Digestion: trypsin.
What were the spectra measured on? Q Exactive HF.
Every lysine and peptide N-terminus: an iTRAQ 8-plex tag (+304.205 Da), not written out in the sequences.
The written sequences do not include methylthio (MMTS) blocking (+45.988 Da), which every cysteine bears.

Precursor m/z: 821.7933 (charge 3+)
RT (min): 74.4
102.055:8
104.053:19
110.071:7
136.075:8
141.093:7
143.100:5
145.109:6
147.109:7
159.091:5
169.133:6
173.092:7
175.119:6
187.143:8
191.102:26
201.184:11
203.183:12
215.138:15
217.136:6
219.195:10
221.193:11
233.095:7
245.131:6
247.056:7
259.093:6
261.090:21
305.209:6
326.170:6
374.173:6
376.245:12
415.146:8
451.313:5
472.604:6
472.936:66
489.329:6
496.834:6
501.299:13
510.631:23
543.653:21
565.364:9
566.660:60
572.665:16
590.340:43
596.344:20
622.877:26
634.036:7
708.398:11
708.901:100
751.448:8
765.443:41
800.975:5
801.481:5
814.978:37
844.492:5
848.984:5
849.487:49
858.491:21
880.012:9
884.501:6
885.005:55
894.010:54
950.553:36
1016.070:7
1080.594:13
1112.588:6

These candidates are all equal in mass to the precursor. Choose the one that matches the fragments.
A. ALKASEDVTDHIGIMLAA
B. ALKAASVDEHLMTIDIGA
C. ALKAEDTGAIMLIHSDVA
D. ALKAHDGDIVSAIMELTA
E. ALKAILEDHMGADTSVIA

Choice D, ALKAHDGDIVSAIMELTA. Tally of matched b and y ions: 3 for A, 3 for B, 3 for C, 14 for D and 3 for E.

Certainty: secure, 99%
Peak identities: {"y2": 191.102, "b1": 376.245, "b2": 489.329, "b4++": 496.834, "b5++": 565.364, "b6++": 622.877, "b8++": 708.901, "b9++": 765.443, "b10++": 814.978, "b11++": 858.491, "b12++": 894.010, "b13++": 950.553, "b14++": 1016.070, "b15++": 1080.594, "y2-H2O": 173.092, "b11-H2O++": 849.487, "b12-H2O++": 885.005, "internal LT-CO": 187.143, "internal LT": 215.138, "internal IM-CO": 217.136, "internal ME-CO": 233.095, "internal IM": 245.131, "internal ME": 261.090, "internal IME": 374.173, "E immonium": 102.055, "M immonium": 104.053, "H immonium": 110.071, "cleaved tag": 305.209}